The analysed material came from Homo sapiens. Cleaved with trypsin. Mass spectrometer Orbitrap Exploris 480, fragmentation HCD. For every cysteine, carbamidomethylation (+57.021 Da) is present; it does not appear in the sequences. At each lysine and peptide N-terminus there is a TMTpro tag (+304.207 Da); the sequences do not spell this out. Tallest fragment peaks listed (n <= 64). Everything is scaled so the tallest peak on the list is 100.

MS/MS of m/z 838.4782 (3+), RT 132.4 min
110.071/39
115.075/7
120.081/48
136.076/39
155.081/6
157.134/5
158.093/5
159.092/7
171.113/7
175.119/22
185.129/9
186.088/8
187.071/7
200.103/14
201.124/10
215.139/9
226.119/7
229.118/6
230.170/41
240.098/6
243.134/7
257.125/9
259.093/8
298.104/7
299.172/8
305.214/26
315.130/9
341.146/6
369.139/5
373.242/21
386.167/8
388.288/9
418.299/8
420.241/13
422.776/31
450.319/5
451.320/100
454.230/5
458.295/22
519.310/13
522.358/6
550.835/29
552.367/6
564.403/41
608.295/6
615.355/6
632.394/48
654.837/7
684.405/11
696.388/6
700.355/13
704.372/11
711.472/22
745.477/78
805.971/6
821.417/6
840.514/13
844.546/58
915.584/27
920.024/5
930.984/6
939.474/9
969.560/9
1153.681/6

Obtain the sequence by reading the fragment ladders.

The precursor ion (m/z 838.4782, charge 3+) has a neutral mass of 2512.413 Da.

The y-ion series, read from the C-terminus, with a start of 19.018 (water plus a proton):
y1 451.320: +432.302 = K(+304.21)
y2 564.403: +113.083 = L/I
y3 711.472: +147.069 = F
y4 840.514: +129.042 = E
y5 969.560: +129.046 = E
y7 1153.681: +184.121 = a gap (could be A + L/I, in either order)
Gap from the last y ion to MH+: 1359.74 = an unresolved gap

b ions: N-terminus first, starting mass one proton (1.007):
b1 420.241: +419.234 = D with the terminal +304.21
b2 519.310: +99.069 = V
b3 632.394: +113.084 = L/I
b4 745.477: +113.083 = L/I
b5 844.546: +99.069 = V
b6 915.584: +71.038 = A

b 915.584 plus y 1153.681 differs from the neutral mass plus two protons by 445.16 = an unresolved gap

That gives DVLLVA<445.16><184.121>EEFLK; these steps do not settle the rest. L is written for L/I.

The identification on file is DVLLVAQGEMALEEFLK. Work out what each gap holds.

QGEM weighs 445.163, for the gap of 445.16.
AL weighs 184.121, for the gap of 184.121.
Whole peptide: calculated 2512.411 Da, measured 2512.413.

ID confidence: 99%
Marked peaks: imm. F (120.08); AL-CO internal (157.13); QG-CO internal (158.09); VA internal (171.11); AL internal (185.13); QG internal (186.09); GE internal (187.07); AQ internal (200.10); LE-CO internal (215.14); LE internal (243.13); AQG internal (257.13); EE internal (259.09); VAQ internal (299.17); cleaved tag (305.21); QGE internal (315.13); AQGE internal (386.17); b1 (420.24); y1 (451.32); b2 (519.31); y2 (564.40); b3 (632.39); y3 (711.47); b4 (745.48); y4 (840.51); b5 (844.55); b6 (915.58); y5 (969.56); y7 (1153.68)